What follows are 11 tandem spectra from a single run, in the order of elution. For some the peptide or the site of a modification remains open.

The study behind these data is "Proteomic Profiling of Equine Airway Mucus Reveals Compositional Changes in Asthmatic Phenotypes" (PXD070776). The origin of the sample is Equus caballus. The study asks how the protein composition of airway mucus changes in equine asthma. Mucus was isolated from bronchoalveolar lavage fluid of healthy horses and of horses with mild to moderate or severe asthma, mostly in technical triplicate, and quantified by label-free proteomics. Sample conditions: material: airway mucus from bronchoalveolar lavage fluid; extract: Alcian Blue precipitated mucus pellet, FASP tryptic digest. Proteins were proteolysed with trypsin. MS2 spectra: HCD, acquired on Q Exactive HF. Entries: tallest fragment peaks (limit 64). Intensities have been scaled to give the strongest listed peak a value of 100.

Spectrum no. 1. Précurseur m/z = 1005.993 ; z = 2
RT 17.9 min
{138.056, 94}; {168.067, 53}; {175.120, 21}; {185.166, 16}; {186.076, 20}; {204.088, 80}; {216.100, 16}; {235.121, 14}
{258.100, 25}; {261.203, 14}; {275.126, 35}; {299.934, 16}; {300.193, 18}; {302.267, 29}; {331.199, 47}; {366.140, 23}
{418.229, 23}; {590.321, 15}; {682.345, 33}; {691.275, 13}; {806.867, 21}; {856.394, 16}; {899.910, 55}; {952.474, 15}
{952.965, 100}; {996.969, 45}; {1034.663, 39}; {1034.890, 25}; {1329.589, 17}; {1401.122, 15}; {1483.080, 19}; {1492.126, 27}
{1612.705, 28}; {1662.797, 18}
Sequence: unassigned

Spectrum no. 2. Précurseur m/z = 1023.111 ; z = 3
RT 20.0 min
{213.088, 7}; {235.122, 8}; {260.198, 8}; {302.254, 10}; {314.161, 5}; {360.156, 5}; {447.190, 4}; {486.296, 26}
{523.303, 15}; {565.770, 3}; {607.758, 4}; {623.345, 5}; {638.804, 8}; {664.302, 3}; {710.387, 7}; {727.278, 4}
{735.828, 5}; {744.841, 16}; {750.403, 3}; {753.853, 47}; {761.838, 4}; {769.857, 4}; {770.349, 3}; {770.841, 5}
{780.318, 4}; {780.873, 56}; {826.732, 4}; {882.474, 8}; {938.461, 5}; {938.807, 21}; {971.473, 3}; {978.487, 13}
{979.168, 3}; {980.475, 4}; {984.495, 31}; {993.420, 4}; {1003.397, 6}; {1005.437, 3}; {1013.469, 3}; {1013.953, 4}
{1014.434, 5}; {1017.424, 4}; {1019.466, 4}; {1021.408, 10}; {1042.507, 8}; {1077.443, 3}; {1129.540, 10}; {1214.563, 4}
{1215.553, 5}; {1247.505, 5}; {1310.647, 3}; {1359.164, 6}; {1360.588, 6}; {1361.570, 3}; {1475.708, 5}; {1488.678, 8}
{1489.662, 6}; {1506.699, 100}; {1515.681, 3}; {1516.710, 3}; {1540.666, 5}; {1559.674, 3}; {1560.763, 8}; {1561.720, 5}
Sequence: no reliable match

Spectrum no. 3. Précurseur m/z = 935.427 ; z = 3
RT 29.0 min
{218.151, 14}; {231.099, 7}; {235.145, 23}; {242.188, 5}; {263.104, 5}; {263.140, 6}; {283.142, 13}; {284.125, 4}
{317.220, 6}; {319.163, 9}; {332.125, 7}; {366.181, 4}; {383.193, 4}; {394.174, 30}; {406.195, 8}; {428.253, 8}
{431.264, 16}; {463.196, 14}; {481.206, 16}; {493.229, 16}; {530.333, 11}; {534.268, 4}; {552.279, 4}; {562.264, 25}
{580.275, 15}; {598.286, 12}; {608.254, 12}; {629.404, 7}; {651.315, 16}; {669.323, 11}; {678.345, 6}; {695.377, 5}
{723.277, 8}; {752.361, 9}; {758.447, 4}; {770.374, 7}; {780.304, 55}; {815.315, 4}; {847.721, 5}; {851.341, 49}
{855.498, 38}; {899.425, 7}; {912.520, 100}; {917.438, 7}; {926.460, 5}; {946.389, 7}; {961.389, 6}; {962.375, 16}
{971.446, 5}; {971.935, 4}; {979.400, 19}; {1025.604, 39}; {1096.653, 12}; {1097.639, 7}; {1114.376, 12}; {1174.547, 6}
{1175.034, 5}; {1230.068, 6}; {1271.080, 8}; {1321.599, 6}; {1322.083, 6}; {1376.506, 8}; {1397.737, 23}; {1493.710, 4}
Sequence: no confident match

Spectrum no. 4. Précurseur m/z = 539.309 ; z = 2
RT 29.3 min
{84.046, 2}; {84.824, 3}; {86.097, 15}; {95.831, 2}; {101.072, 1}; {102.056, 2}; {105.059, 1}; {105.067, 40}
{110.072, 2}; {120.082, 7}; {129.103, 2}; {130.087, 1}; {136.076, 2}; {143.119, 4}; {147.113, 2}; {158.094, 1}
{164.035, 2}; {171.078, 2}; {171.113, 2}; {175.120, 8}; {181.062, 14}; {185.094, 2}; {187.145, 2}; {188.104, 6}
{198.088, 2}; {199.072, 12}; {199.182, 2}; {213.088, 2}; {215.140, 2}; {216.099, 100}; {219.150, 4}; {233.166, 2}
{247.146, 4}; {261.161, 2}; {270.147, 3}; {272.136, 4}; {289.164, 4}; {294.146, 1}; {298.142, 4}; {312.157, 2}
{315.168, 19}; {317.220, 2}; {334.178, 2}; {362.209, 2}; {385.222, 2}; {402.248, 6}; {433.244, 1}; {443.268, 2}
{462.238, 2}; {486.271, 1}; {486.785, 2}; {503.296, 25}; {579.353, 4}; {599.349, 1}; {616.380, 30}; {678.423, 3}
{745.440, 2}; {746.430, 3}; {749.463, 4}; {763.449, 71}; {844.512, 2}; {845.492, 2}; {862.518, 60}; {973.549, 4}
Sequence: no peptide assigned

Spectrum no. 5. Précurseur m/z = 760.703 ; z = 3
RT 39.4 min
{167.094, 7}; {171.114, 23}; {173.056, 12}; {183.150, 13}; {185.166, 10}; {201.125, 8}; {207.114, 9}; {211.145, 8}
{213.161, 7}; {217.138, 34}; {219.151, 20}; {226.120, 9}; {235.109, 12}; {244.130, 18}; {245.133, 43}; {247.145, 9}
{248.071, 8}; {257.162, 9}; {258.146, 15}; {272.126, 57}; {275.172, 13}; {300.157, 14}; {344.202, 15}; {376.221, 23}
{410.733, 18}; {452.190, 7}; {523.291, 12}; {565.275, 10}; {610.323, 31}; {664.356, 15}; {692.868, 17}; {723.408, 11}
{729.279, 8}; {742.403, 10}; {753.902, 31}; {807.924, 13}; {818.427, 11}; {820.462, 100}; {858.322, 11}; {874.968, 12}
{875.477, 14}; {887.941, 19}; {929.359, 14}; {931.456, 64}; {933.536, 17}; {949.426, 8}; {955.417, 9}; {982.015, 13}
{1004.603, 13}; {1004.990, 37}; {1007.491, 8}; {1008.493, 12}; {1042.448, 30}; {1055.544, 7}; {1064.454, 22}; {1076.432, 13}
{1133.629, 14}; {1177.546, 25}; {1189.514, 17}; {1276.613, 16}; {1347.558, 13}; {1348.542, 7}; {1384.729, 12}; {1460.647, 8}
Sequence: none found

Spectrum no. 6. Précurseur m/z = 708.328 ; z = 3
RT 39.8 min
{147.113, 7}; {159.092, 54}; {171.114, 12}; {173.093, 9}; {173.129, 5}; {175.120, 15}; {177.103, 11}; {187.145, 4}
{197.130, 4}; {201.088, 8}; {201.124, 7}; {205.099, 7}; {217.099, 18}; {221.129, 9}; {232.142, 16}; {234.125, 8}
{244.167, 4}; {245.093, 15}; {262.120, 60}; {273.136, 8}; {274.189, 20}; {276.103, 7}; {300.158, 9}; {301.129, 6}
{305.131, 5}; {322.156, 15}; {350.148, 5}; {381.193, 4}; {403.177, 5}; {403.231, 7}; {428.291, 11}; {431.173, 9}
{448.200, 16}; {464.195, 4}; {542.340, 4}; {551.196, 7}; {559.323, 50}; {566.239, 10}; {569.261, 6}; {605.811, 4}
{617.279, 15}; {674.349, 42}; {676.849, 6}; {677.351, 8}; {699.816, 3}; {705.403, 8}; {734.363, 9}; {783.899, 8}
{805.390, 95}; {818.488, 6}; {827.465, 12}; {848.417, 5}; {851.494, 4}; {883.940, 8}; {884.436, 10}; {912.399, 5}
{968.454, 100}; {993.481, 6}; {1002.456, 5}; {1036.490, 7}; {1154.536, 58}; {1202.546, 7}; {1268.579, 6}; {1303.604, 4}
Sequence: unidentified

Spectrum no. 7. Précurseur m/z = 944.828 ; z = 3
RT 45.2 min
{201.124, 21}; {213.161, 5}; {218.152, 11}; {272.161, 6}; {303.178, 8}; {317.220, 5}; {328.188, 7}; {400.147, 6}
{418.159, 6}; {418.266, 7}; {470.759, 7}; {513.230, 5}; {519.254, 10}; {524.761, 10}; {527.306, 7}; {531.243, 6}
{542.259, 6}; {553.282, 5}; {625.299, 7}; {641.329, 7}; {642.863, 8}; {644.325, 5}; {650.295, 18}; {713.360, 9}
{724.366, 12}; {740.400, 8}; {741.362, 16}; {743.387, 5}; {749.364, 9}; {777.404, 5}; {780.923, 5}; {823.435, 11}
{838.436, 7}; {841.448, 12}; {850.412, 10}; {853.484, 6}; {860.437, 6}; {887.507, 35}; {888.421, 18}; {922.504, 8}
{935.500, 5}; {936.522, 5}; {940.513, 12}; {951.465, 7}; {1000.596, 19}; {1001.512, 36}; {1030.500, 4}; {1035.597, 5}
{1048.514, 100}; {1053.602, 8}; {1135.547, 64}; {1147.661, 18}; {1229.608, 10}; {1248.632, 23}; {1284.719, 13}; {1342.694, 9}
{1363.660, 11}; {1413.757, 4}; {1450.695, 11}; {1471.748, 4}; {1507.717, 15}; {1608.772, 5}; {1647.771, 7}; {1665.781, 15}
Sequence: none found

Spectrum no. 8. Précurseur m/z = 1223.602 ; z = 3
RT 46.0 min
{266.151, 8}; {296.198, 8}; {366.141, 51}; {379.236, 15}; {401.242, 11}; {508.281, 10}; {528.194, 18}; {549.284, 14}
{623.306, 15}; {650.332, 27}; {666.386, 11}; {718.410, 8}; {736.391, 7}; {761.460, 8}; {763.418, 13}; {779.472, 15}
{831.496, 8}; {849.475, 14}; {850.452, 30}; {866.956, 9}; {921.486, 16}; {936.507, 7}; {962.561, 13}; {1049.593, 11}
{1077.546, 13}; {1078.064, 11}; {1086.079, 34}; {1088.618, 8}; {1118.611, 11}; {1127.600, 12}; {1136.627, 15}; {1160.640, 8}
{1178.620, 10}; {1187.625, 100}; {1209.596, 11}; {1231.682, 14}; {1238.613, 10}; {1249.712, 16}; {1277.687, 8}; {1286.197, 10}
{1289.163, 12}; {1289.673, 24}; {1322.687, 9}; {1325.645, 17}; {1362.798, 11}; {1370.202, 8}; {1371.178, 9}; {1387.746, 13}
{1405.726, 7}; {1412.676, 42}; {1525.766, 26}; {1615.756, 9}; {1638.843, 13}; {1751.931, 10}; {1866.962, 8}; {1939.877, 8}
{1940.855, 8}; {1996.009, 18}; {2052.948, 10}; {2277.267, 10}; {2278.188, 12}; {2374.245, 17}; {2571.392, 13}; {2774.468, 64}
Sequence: not identified

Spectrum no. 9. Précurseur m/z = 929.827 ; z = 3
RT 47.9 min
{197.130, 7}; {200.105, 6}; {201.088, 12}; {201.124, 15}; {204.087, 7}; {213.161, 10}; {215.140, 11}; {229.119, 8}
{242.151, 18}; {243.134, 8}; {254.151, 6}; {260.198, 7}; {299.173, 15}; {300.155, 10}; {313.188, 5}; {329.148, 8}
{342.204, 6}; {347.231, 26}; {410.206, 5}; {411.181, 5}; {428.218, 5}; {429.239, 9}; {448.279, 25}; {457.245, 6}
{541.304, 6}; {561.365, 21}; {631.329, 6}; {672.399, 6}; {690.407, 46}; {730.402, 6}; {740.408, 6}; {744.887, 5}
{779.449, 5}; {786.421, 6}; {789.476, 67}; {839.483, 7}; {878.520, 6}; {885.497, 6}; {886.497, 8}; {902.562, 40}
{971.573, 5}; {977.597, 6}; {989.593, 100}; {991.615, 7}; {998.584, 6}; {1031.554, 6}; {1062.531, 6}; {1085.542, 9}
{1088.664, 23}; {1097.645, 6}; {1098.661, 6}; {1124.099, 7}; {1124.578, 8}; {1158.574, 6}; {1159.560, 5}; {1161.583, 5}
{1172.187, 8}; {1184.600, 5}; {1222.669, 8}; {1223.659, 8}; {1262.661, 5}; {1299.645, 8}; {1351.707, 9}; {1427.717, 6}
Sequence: unknown

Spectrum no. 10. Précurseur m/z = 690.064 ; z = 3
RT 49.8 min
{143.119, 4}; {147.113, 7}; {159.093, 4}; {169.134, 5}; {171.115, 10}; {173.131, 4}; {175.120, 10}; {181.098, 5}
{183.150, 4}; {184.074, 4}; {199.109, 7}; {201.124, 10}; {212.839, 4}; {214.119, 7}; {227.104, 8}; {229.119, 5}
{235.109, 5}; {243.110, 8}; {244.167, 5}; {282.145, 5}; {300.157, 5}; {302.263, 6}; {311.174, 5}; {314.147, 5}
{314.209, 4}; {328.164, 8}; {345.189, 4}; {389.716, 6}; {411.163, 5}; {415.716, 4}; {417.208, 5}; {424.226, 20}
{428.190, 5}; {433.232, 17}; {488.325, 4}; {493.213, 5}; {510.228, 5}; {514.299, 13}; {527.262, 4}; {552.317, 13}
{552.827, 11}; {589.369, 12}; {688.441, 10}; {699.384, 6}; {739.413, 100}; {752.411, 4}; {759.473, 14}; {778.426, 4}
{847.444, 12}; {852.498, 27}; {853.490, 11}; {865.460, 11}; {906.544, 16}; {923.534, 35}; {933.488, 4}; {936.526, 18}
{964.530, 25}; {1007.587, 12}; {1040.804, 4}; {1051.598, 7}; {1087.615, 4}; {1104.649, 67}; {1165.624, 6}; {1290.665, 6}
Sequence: unassigned

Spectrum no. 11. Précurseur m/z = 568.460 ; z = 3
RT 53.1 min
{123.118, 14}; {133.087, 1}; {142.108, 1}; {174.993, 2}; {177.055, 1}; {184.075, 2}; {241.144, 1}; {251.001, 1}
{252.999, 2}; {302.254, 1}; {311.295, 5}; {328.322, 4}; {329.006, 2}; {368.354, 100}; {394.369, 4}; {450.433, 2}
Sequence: unknown